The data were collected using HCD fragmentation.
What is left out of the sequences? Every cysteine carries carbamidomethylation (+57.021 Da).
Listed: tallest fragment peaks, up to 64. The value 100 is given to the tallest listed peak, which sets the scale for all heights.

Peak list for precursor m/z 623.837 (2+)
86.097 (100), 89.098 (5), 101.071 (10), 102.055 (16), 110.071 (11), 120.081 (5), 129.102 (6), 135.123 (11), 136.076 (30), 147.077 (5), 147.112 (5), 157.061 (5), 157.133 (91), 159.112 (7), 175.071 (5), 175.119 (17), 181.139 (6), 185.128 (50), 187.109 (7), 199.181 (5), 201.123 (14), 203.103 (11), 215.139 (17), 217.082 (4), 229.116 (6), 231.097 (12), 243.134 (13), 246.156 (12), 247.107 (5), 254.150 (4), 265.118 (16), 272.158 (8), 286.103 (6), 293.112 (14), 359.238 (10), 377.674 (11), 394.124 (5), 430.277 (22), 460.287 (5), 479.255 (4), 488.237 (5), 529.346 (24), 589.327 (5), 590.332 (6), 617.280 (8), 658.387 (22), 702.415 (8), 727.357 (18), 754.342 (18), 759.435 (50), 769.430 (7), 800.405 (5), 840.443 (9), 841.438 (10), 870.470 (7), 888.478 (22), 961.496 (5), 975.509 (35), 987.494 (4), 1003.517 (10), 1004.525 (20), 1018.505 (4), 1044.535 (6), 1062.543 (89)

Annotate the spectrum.
86.097 Imm-L/I; 102.055 Imm-E; 147.077 SS-CO internal; 157.061 SS-H2O internal; 157.133 a2; 175.071 SS internal; 175.119 y1; 185.128 b2; 201.123 LS internal; 203.103 ET-CO internal; 217.082 SE internal; 229.116 EV internal; 231.097 ET internal; 246.156 y2; 254.150 b3-H2O; 272.158 b3; 359.238 y3; 430.277 y4; 479.255 y9-H2O²⁺; 488.237 b5; 529.346 y5; 658.387 y6; 759.435 y7; 870.470 y8-H2O; 888.478 y8; 975.509 y9; 1044.535 y10-H2O; 1062.543 y10

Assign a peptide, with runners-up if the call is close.
ALSSETEVALAR (0.99)

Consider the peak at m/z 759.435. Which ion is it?
m/z 759.435 is y7: the last 7 residues (TEVALAR), charge 1+.

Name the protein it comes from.
Microtubule-associated protein 4 (MAP4, P27816), residues 437 to 448.

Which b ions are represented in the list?
b2, b3 and b5.